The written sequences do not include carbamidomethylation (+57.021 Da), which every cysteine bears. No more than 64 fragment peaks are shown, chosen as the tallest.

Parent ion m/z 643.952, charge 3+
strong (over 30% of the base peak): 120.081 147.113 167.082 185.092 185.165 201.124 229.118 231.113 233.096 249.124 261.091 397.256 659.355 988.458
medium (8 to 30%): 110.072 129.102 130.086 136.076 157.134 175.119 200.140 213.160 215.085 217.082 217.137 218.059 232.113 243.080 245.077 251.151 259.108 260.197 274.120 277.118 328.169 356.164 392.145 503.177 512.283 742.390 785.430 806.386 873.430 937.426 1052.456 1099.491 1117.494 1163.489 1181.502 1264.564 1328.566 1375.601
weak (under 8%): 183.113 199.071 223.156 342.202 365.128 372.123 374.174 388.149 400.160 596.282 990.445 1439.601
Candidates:
1) EMIVEFEDMM(+15.99)FDHLK (confidence 95%)
Mods: oxidation on M10 | Calculated monoisotopic mass: 1928.8358 Da | Bond coverage: 12 of 14 | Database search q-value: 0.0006 | Measured neutral mass: 1928.834 Da
Annotated peaks:
| m/z | ion |
|---|---|
| 110.07 | imm H |
| 120.08 | imm F |
| 129.10 | y1-H2O |
| 130.09 | y1-NH3 |
| 147.11 | y1 |
| 233.10 | a2 |
| 243.08 | b2-H2O |
| 260.20 | y2 |
| 261.09 | b2 |
| 342.20 | internal IVE |
| 356.16 | b3-H2O |
| 374.17 | b3 |
| 392.15 | internal FED |
| 397.26 | y3 |
| 400.16 | internal FDH |
| 512.28 | y4 |
| 659.36 | y5 |
| 742.39 | y6-CH4SO |
| 806.39 | y6 |
| 873.43 | y7-CH4SO |
| 937.43 | y7 |
| 988.46 | y8-CH4SO |
| 1052.46 | y8 |
| 1117.49 | y9-CH4SO |
| 1163.49 | y9-H2O |
| 1181.50 | y9 |
| 1264.56 | y10-CH4SO |
| 1328.57 | y10 |
| 1439.60 | y11-H2O |

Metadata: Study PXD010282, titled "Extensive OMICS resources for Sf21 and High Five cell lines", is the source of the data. Species listed for the study: Spodoptera frugiperda and Trichoplusia ni. Sample details: strain: Sf21; material: cells; extract: tryptic peptides, high pH reversed-phase prefractionated; method: MaxQuant Andromeda peak list, HCD FTMS. Digestion protease: trypsin. Where isotope peaks gave a fragment's charge, it was converted to its singly charged m/z.